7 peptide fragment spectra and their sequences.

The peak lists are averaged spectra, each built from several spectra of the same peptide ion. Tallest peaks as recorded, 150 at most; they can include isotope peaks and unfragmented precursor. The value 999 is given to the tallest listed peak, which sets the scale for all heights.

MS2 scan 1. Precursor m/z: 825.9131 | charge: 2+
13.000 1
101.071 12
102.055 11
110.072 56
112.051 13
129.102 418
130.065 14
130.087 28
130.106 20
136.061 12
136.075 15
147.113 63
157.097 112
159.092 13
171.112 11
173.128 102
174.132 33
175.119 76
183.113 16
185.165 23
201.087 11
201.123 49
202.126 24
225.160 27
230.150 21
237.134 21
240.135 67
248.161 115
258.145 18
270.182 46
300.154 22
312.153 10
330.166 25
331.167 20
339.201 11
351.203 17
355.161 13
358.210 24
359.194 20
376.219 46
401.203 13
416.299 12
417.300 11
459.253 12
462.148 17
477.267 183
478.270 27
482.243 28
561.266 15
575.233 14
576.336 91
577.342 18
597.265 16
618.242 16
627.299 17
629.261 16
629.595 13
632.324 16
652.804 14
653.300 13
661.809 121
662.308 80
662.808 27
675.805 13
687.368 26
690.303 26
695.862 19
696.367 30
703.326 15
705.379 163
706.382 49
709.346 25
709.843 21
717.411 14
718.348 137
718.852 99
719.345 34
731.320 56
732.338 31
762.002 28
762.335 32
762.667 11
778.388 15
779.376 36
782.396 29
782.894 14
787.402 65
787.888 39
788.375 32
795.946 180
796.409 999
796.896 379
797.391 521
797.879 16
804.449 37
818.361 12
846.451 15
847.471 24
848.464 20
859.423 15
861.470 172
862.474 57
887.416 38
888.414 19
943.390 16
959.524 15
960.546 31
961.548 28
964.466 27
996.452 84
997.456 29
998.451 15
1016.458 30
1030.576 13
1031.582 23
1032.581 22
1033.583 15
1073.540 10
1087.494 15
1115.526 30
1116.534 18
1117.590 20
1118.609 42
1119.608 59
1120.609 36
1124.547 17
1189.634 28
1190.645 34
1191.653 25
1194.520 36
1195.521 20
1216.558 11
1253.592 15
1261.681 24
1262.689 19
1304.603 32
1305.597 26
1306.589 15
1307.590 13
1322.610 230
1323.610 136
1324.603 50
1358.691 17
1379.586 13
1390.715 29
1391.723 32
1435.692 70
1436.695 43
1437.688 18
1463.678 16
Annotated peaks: 147.113 = y1 +K, 248.161 = y2 +T, 376.219 = y3 +Q, 477.267 = y4 +T, 576.336 = y5 +V, 705.379 = y6 +E, 804.449 = y7 +V, 861.470 = y8 +G, 157.097 = b2 +GV, 270.182 = b3 +I, 130.087 = y1-NH3, 230.150 = y2-H2O, 358.210 = y3-H2O, 359.194 = y3-NH3, 459.253 = y4-H2O, 129.102 = a2, 312.153 = internal-EVT-H2O, 330.166 = internal-EVT, 331.167 = internal-TQT, 101.071 = imm Q, 102.055 = imm E, 130.106 = a2 isotope, 478.270 = y4 isotope, 577.342 = y5 isotope, 706.382 = y6 isotope, 862.474 = y8 isotope
Candidates, best first:
1. GVIC[+57.0215]EKCGVEVTQTK: 99%

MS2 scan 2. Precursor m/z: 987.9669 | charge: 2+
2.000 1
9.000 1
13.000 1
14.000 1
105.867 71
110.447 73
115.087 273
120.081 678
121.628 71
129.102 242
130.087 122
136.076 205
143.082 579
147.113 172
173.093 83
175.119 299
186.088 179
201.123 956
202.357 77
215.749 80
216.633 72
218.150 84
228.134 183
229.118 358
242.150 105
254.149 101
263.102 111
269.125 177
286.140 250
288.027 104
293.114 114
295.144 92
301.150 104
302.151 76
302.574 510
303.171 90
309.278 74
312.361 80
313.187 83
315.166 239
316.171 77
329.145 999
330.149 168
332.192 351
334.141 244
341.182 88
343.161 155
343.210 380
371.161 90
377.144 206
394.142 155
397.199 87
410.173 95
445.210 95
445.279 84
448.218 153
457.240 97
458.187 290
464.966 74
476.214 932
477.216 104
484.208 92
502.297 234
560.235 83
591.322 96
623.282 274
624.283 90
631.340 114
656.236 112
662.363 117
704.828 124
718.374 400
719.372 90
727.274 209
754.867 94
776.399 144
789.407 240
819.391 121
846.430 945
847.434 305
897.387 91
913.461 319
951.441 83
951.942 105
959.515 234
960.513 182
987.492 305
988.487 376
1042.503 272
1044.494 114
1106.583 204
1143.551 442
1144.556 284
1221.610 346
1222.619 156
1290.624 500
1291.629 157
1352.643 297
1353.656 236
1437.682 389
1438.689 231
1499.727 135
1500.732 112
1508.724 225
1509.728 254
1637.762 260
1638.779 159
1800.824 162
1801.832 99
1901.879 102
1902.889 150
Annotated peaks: 147.113 = y1 +K, 218.150 = y2 +A, 332.192 = y3 +N, 445.279 = y4 +L, 502.297 = y5 +G, 631.340 = y6 +E, 718.374 = y7 +S, 789.407 = y8 +A, 846.430 = y9 +G, 959.515 = y10 +L, 1106.583 = y11 +F, 1221.610 = y12 +D, 1352.643 = y13 +M, 1499.727 = y14 +F, 143.082 = b1 +[+43.0058]-V, 329.145 = b3 +AD, 476.214 = b4 +F, 623.282 = b5 +F, 129.102 = y1-H2O, 130.087 = y1-NH3, 201.123 = y2-NH3, 315.166 = y3-NH3, 115.087 = a1, 301.150 = a3, 448.218 = a4, 186.088 = internal-NA, 228.134 = internal-LN, 242.150 = internal-LGA, 263.102 = internal-DF, 295.144 = internal-FF, 334.141 = internal-ADF, 394.142 = internal-FMD, 410.173 = internal-DFF, 120.081 = imm F, 316.171 = y3-NH3 isotope, 330.149 = b3 isotope, 477.216 = b4 isotope, 624.283 = b5 isotope, 719.372 = y7 isotope, 847.434 = y9 isotope, 960.513 = y10 isotope, 1222.619 = y12 isotope, 1353.656 = y13 isotope, 1500.732 = y14 isotope
Candidates, best first:
1. [+43.0058]-VADFFMDFLGASEGLNAK: 99%

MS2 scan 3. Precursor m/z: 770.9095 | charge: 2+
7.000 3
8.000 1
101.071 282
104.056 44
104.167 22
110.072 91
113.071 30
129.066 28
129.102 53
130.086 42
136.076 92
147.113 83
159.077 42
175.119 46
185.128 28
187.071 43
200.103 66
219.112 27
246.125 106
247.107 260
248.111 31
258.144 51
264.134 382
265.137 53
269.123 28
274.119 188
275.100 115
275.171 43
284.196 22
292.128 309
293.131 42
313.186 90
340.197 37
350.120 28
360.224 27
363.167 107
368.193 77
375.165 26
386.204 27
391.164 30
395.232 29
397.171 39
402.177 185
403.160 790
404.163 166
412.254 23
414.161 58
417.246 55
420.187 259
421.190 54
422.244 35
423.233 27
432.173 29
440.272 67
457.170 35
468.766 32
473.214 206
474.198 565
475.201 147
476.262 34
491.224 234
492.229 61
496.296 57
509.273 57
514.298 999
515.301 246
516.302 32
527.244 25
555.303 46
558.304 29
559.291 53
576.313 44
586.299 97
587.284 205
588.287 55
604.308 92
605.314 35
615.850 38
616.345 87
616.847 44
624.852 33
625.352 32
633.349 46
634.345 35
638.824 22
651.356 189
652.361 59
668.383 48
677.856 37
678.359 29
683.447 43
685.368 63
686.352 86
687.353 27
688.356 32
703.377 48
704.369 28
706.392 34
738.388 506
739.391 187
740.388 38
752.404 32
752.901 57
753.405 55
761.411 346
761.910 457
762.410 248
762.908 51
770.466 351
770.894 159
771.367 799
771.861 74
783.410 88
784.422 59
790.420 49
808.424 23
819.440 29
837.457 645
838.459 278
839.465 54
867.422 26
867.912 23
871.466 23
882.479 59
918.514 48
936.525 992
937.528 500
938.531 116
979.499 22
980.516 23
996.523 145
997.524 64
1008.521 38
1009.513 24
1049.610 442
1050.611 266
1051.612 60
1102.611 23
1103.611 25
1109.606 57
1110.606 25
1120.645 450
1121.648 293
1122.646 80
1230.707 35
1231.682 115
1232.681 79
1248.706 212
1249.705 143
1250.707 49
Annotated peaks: 147.113 = y1 +K, 360.224 = y4 +GGV, 417.246 = y5 +G, 514.298 = y6 +P, 651.356 = y7 +H, 738.388 = y8 +S, 837.457 = y9 +V, 936.525 = y10 +V, 468.766 = y10++, 1049.610 = y11 +I, 1120.645 = y12 +A, 292.128 = b2 +QY, 129.102 = y1-H2O, 130.086 = y1-NH3, 819.440 = y9-H2O, 918.514 = y10-H2O, 1103.611 = y12-NH3, 1231.682 = y13-H2O, 616.345 = y13-H2O++, 274.119 = b2-H2O, 275.100 = b2-NH3, 403.160 = b3-H2O, 474.198 = b4-H2O, 587.284 = b5-H2O, 686.352 = b6-H2O, 101.071 = a1, 264.134 = a2, 761.910 = prec-H2O++, 185.128 = internal-AI, 269.123 = internal-PGGG, 284.196 = internal-AIV, 368.193 = internal-PGGGV, 423.233 = internal-VVSH, 110.072 = imm H, 136.076 = imm Y, 265.137 = a2 isotope, 293.131 = b2 isotope, 404.163 = b3-H2O isotope, 475.201 = b4-H2O isotope, 515.301 = y6 isotope, 516.302 = y6 2nd isotope, 588.287 = b5-H2O isotope, 616.847 = y13-H2O++ isotope, 652.361 = y7 isotope, 687.353 = b6-H2O isotope, 739.391 = y8 isotope, 740.388 = y8 2nd isotope, 762.410 = prec-H2O++ isotope, 762.908 = prec-H2O++ 2nd isotope, 838.459 = y9 isotope, 839.465 = y9 2nd isotope, 937.528 = y10 isotope, 938.531 = y10 2nd isotope, 1050.611 = y11 isotope, 1051.612 = y11 2nd isotope, 1121.648 = y12 isotope, 1122.646 = y12 2nd isotope, 1232.681 = y13-H2O isotope
Candidates, best first:
1. QYP[+31.9898]AIVVSHPGGGVK: 99%

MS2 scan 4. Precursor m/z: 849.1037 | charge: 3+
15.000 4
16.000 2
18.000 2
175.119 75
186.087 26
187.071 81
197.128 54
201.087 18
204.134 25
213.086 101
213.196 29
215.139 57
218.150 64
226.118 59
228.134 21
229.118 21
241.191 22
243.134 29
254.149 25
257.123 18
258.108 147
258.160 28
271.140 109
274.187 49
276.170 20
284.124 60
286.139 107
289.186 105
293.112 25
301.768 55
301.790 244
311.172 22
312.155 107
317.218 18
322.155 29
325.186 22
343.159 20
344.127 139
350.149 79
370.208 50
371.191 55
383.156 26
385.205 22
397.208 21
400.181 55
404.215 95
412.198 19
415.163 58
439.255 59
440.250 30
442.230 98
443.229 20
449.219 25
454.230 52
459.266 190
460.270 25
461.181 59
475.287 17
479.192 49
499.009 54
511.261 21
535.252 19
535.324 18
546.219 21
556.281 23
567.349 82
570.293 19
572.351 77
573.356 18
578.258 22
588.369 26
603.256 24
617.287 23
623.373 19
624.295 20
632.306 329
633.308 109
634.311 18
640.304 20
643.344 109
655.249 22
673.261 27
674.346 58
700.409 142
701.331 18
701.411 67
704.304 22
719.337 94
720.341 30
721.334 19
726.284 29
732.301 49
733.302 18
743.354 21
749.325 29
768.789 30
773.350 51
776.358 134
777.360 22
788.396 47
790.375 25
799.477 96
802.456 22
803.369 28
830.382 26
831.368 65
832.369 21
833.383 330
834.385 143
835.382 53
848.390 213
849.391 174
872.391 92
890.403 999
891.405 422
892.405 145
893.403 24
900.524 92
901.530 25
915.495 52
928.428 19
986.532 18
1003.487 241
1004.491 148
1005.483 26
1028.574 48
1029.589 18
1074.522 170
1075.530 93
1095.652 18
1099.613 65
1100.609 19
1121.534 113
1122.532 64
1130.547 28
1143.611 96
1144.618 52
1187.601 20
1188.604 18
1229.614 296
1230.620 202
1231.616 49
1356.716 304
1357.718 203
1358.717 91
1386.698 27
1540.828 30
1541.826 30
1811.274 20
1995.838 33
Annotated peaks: 218.150 = y2 +AK, 289.186 = y3 +A, 404.215 = y4 +D, 535.252 = y5 +M, 632.306 = y6 +P, 719.337 = y7 +S, 776.358 = y8 +G, 833.383 = y9 +G, 890.403 = y10 +G, 1003.487 = y11 +L, 1074.522 = y12 +A, 1187.601 = y13 +I, 258.108 = b3 +GAE, 371.191 = b4 +L, 442.230 = b5 +A, 790.375 = b8 +NSF, 1130.547 = b11 +KPD, 1229.614 = b12 +V, 701.331 = y7-H2O, 872.391 = y10-H2O, 773.350 = b8-NH3, 186.087 = internal-AN, 187.071 = internal-DA, 201.087 = internal-AE, 213.086 = internal-PD, 215.139 = internal-EL-CO, 228.134 = internal-LGG, 243.134 = internal-EL, 276.170 = internal-FK, 312.155 = internal-PDV, 344.127 = internal-PMD, 385.205 = internal-AELA, 415.163 = internal-PMDA, 440.250 = internal-KPDV, 443.229 = b5 isotope, 633.308 = y6 isotope, 634.311 = y6 2nd isotope, 720.341 = y7 isotope, 721.334 = y7 2nd isotope, 777.360 = y8 isotope, 834.385 = y9 isotope, 835.382 = y9 2nd isotope, 891.405 = y10 isotope, 892.405 = y10 2nd isotope, 893.403 = y10 3rd isotope, 1004.491 = y11 isotope, 1005.483 = y11 2nd isotope, 1075.530 = y12 isotope, 1188.604 = y13 isotope, 1230.620 = b12 isotope, 1231.616 = b12 2nd isotope
Candidates, best first:
1. GAELANSFKPDVI[+15.9949]IALGGGSPMDAAK: 99%

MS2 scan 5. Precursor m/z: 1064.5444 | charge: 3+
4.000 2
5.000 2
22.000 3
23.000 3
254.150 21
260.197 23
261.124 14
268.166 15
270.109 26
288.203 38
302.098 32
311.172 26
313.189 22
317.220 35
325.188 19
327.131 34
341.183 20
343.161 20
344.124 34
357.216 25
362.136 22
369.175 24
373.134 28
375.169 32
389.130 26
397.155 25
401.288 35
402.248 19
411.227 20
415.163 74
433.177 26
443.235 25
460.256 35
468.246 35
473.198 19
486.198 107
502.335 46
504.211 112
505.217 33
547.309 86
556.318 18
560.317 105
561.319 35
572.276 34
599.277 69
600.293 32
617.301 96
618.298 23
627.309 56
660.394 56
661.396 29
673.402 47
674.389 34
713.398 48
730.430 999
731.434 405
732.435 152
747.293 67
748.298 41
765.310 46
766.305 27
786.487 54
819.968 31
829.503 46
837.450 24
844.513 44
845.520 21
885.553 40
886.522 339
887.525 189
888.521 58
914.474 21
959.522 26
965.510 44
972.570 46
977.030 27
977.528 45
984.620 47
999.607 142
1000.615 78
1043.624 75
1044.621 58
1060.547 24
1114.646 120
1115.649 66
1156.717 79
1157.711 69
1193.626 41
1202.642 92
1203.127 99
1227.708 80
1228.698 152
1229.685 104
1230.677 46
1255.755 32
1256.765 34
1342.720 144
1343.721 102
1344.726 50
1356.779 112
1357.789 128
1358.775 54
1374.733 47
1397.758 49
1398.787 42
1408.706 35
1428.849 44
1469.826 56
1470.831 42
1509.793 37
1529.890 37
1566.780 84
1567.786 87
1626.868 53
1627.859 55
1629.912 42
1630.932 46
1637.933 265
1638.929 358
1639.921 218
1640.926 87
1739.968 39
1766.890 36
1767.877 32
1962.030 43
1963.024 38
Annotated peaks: 288.203 = y2 +LR, 401.288 = y3 +L, 502.335 = y4 +T, 730.430 = y6 +PM, 829.503 = y7 +V, 886.522 = y8 +G, 999.607 = y9 +I, 1114.646 = y10 +D, 1228.698 = y11 +N, 1342.720 = y12 +N, 1626.868 = y15 +GNL, 1962.030 = y18 +YTA, 357.216 = b4, 713.398 = y6-NH3, 254.150 = internal-GVP, 343.161 = internal-NDI, 344.124 = internal-NND, 443.235 = internal-PMTL, 556.318 = internal-PMTLL, 731.434 = y6 isotope, 732.435 = y6 2nd isotope, 887.525 = y8 isotope, 888.521 = y8 2nd isotope, 1000.615 = y9 isotope, 1115.649 = y10 isotope, 1229.685 = y11 isotope, 1230.677 = y11 2nd isotope, 1343.721 = y12 isotope, 1344.726 = y12 2nd isotope, 1627.859 = y15 isotope, 1963.024 = y18 isotope
Candidates, best first:
1. TAAILSQC[+57.0215]GNTLYTAGNLNNDIGVPMTLLR: 90%

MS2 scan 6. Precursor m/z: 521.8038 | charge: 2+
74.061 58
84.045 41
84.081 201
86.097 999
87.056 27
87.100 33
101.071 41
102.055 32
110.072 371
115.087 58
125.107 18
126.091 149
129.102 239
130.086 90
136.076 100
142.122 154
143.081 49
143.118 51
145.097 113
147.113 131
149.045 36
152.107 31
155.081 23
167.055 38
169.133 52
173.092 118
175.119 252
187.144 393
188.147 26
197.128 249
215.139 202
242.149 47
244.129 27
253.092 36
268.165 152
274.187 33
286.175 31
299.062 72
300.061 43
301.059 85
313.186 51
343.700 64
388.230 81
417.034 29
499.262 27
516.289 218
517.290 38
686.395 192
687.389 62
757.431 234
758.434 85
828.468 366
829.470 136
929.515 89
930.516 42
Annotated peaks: 175.119 = y1 +R, 274.187 = y2 +V, 388.230 = y3 +N, 516.289 = y4 +Q, 686.395 = y5 +K[+42.0106], 343.700 = y5++, 757.431 = y6 +A, 828.468 = y7 +A, 929.515 = y8 +T, 215.139 = b2 +IT, 286.175 = b3 +A, 499.262 = y4-NH3, 197.128 = b2-H2O, 268.165 = b3-H2O, 187.144 = a2, 115.087 = internal-AA-CO, 143.081 = internal-AA, 145.097 = internal-TA-CO, 155.081 = internal-TA-H2O, 173.092 = internal-TA, 242.149 = internal-AK[+42.0106], 244.129 = internal-TAA, 313.186 = internal-AAK[+42.0106], 74.061 = imm T, 84.045 = imm Q-NH3, 86.097 = imm L/I, 87.056 = imm N, 101.071 = imm Q, 126.091 = imm K(ac)-NH3, 143.118 = imm K(ac), 87.100 = imm L/I isotope, 188.147 = a2 isotope, 517.290 = y4 isotope, 687.389 = y5 isotope, 758.434 = y6 isotope, 829.470 = y7 isotope, 930.516 = y8 isotope
Candidates, best first:
1. ITAAK[+42.0106]QNVR: 99%

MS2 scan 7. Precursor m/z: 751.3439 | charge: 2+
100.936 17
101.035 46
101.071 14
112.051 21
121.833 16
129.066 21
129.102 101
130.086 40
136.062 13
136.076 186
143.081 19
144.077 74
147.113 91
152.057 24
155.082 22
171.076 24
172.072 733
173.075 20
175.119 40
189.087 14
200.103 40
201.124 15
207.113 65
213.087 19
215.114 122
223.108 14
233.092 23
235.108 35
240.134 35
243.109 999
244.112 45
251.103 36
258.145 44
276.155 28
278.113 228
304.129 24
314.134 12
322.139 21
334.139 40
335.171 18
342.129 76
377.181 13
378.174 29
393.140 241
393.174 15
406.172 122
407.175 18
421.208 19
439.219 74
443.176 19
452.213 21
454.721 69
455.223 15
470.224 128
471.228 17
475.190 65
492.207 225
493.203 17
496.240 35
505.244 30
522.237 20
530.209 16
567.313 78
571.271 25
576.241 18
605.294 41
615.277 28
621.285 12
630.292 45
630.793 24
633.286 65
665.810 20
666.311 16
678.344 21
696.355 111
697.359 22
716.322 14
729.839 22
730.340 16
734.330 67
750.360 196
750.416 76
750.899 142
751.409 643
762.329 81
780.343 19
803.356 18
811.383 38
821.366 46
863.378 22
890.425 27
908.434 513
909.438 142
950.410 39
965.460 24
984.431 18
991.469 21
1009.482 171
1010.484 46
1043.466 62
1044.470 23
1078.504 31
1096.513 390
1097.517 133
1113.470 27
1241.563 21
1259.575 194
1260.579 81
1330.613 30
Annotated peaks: 147.113 = y1 +K, 276.155 = y2 +E, 439.219 = y3 +Y, 567.313 = y4 +K, 696.355 = y5 +E, 811.383 = y6 +D, 908.434 = y7 +P, 454.721 = y7++, 1009.482 = y8 +T, 505.244 = y8++, 1096.513 = y9 +S, 1259.575 = y10 +Y, 630.292 = y10++, 1330.613 = y11 +A, 665.810 = y11++, 101.035 = b1 +[+43.0058]-G, 172.072 = b2 +A, 243.109 = b3 +A, 406.172 = b4 +Y, 493.203 = b5 +S, 129.102 = y1-H2O, 130.086 = y1-NH3, 258.145 = y2-H2O, 421.208 = y3-H2O, 678.344 = y5-H2O, 890.425 = y7-H2O, 991.469 = y8-H2O, 496.240 = y8-H2O++, 1078.504 = y9-H2O, 1241.563 = y10-H2O, 621.285 = y10-H2O++, 475.190 = b5-H2O, 576.241 = b6-H2O, 144.077 = a2, 215.114 = a3, 378.174 = a4, 143.081 = internal-AA, 171.076 = internal-ST-H2O, 189.087 = internal-ST, 207.113 = internal-AY-CO, 213.087 = internal-PD, 223.108 = internal-YS-CO, 233.092 = internal-YS-H2O, 235.108 = internal-AY, 251.103 = internal-YS, 304.129 = internal-AYS-H2O, 314.134 = internal-TPD, 322.139 = internal-AYS, 342.129 = internal-PDE, 393.174 = internal-AAYS, 443.176 = internal-TPDE, 470.224 = internal-PDEK, 633.286 = internal-PDEKY, 762.329 = internal-PDEKYE, 136.076 = imm Y, 173.075 = b2 isotope, 244.112 = b3 isotope, 407.175 = b4 isotope, 455.223 = y7++ isotope, 471.228 = internal-PDEK isotope, 630.793 = y10++ isotope, 666.311 = y11++ isotope, 697.359 = y5 isotope, 909.438 = y7 isotope, 1010.484 = y8 isotope, 1097.517 = y9 isotope, 1260.579 = y10 isotope
Candidates, best first:
1. [+43.0058]-GAAYSTPDEKYEK: 99%

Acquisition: The sample is from Escherichia coli. Fragmentation by HCD.